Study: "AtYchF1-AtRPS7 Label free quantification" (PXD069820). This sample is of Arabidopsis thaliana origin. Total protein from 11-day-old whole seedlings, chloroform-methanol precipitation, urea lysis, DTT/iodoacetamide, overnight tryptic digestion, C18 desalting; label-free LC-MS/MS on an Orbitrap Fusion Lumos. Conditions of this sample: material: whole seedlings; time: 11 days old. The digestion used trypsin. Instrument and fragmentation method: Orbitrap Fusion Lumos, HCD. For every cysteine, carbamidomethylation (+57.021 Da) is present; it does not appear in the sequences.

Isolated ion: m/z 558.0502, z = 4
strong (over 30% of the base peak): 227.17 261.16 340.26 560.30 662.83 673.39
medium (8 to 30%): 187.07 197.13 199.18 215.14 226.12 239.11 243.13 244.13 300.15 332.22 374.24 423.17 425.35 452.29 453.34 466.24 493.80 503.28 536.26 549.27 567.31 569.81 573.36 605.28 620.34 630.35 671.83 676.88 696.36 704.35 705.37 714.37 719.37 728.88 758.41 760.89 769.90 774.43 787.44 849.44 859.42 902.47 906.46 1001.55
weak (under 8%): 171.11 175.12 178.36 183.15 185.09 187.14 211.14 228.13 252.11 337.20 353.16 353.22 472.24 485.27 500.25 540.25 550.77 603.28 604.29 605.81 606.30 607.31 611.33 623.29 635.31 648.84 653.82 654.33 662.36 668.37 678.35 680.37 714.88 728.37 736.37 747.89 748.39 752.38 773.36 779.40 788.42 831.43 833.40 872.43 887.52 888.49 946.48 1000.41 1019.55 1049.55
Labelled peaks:
y2 +NK 261.16
y3 +I 374.24
y4 +E 503.28
y5 +G 560.30
y6 +L 673.39
y6²⁺ 337.20
y7 +T 774.43
y8 +L 887.52
y9 +N 1001.55
y10²⁺ +H 569.81
y11²⁺ +T 620.34
y12²⁺ +I 676.88
y13²⁺ +Y 758.41
b2 +EI 243.13
b6 714.37
b11²⁺ 671.83
b12²⁺ +L 728.37
y2-NH3 244.13
y4-H2O 485.27
y11-H2O²⁺ 611.33
y12-NH3²⁺ 668.37
b3-H2O 353.22
b4-H2O 452.29
b5-H2O 567.31
b6-H2O 696.36
b7-H2O 859.42
b10-H2O²⁺ 605.81
b10-NH3²⁺ 606.30
b11-H2O²⁺ 662.83
b12-H2O²⁺ 719.37
b13-H2O²⁺ 769.90
a2 215.14
LG internal 171.11
GE internal 187.07
NL internal 228.13
TH internal 239.11
LGE internal 300.15
THN internal 353.16
ITHN internal 466.24
KVDE internal 472.24
b12²⁺ 13C 728.88
Best match: EIKVDEYITHNLTLGEINK (almost certain)
Elemental formula: C99H161N25O33; Order taken from the database: E1-I2, K3-E6, N18-K19
Probable co-eluting peptide: HNGNISFDDVIEIAK [z=3] - b2 252.11, b4 423.17, b5 536.26, y5 573.36, b6 623.29, b9 1000.41, y9 1049.55